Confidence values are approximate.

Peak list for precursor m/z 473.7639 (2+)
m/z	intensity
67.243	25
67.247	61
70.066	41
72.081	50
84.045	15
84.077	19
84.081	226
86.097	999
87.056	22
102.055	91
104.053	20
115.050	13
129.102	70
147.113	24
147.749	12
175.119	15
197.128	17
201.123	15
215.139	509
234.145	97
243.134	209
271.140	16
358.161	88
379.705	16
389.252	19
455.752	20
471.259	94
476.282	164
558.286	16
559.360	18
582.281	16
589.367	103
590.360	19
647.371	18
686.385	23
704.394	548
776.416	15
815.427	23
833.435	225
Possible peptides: {"LEDLK(gg)SK": "fairly confident"}
Calculated mass: 945.5131 Da
Explained intensity: 88%
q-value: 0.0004
Precursor neutral mass: 945.513 Da
Ions assigned: 147.113 -> y1; 234.145 -> y2; 476.282 -> y3; 589.367 -> y4; 704.394 -> y5; 833.435 -> y6; 243.134 -> b2; 358.161 -> b3; 129.102 -> y1-H2O; 686.385 -> y5-H2O; 815.427 -> y6-H2O; 215.139 -> a2; 471.259 -> int DLK(gg); 558.286 -> int DLK(gg)S; 84.045 -> E-H2O immonium; 84.081 -> K-NH3 immonium; 86.097 -> L/I immonium; 102.055 -> E immonium

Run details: Sample origin: Mus musculus. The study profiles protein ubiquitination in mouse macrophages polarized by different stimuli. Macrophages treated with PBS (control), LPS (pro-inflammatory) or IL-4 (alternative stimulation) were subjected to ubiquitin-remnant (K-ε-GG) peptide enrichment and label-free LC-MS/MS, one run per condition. Recorded for this sample: material: macrophages; treatment: lipopolysaccharide; extract: K-ε-GG ubiquitin remnant peptide enrichment. Protease for the digest: trypsin. Instrument used: Q Exactive. Fragmentation used: HCD.